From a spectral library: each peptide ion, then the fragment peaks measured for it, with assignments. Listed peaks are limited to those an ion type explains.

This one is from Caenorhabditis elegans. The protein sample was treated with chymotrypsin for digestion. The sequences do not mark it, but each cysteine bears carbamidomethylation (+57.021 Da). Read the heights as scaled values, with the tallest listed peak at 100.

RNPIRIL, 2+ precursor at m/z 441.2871
(637.39 100)(b5)  (611.42 100)(y5)  (620.36 93)(b5-NH3)  (271.15 72)(b2)  (481.29 55)(b4)
(725.47 43)(y6)  (254.12 31)(b2-NH3)  (453.29 26)(a4)  (112.09 21)(imm. R-NH3)  (132.10 20)(y1)
(464.26 18)(b4-NH3)  (384.26 18)(y3-NH3)  (245.19 16)(y2)  (401.29 13)(y3)  (367.25 13)(PIR internal)
(708.44 13)(y6-NH3)  (368.20 12)(b3)
Certainty: 99%

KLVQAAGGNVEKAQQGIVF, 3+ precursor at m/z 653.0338
(1067.59 100)(b11)  (166.09 99)(y1)  (265.16 84)(y2)  (839.48 80)(b9)  (938.54 49)(b10)
(1266.72 45)(b13)  (1579.86 41)(b16)  (1394.78 41)(b14)  (540.35 40)(b5)  (611.39 37)(b6)
(1248.71 23)(b13-H2O)  (299.17 23)(VQA internal)  (725.43 22)(b8)  (228.13 21)(VQ internal)  (341.26 18)(b3)
(200.10 17)(QA internal)  (1195.68 17)(b12)  (1561.85 16)(b16-H2O)  (385.18 15)(AQQG internal)  (1050.56 14)(b11-NH3)
(838.47 13)(b17-NH3²⁺)  (257.13 12)(QQ internal)  (910.55 12)(a10)  (469.31 12)(b4)  (452.29 12)(b4-NH3)
Certainty: 99%

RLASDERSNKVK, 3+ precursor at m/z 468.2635
(1157.60 100)(b10)  (543.29 85)(b5)  (1228.68 40)(y11-H2O)  (129.10 39)(y1-H2O)  (860.50 27)(y7)
(147.11 25)(y1)  (130.09 21)(y1-NH3)  (1029.51 20)(b9)  (1256.67 16)(b11)  (1140.58 15)(b10-NH3)
(1012.48 12)(b9-NH3)  (526.26 11)(b5-NH3)  (1238.66 9)(b11-H2O)  (246.18 9)(y2)  (842.48 6)(y7-H2O)
(341.23 5)(b3)  (672.33 4)(b6)  (1001.52 4)(a9)  (570.30 4)(b10-H2O²⁺)
Certainty: 99%

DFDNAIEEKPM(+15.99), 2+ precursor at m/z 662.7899
(263.11 100)(b2)  (235.11 71)(a2)  (649.29 35)(y5)  (563.21 25)(b5)  (762.37 24)(y6)
(240.13 20)(EK-H2O internal)  (391.20 18)(y3)  (631.28 16)(y5-H2O)  (301.11 15)(DNA internal)  (369.18 14)(EEK-H2O internal)
(520.24 13)(y4)  (230.08 13)(DN internal)  (378.13 11)(b3)  (120.08 10)(imm. F)  (372.18 8)(IEE internal)
(199.11 8)(y2-CH4SO)  (833.41 8)(y7)  (243.13 7)(IE internal)  (258.15 7)(EK internal)  (546.18 7)(b5-NH3)
(166.05 6)(y1)  (387.19 6)(EEK internal)  (259.09 5)(EE internal)  (327.20 5)(y3-CH4SO)  (186.09 5)(NA internal)
(475.15 5)(b4-NH3)  (492.17 5)(b4)  (500.27 4)(IEEK internal)  (443.21 4)(AIEE internal)  (360.12 4)(b3-H2O)
(1062.48 4)(b9)
Certainty: 99%

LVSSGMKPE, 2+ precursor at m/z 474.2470
(185.17 100)(a2)  (232.09 30)(SSG internal)  (245.11 24)(y2)  (735.33 23)(y7)  (213.16 23)(b2)
(363.13 16)(SSGM internal)  (373.21 15)(y3)  (260.14 13)(MK internal)  (214.08 10)(SSG-H2O internal)  (561.27 7)(y5)
(648.30 6)(y6)  (317.16 5)(GMK internal)  (104.05 5)(imm. M)  (147.08 4)(SS-CO internal)  (834.40 3)(y8)
(187.11 3)(VS internal)  (175.07 3)(SS internal)  (226.16 3)(KP internal)  (102.05 3)(imm. E)  (159.11 2)(VS-CO internal)
(404.20 2)(SGMK internal)
Certainty: 99%

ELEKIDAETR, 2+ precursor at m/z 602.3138
(704.36 100)(y6)  (591.27 91)(y5)  (832.45 67)(y7)  (476.25 62)(y4)  (215.14 61)(a2)
(240.13 59)(EK-H2O internal)  (961.50 47)(y8)  (276.17 47)(y2)  (243.13 21)(b2)  (943.49 19)(y8-H2O)
(595.35 11)(b5-H2O)  (175.12 11)(y1)  (225.12 10)(b2-H2O)  (371.23 8)(LEK internal)  (258.15 7)(EK internal)
(815.43 6)(y7-NH3)  (353.22 6)(LEK-H2O internal)  (405.21 6)(y3)  (574.25 5)(y5-NH3)  (372.18 5)(b3)
(158.09 5)(y1-NH3)
Certainty: 99%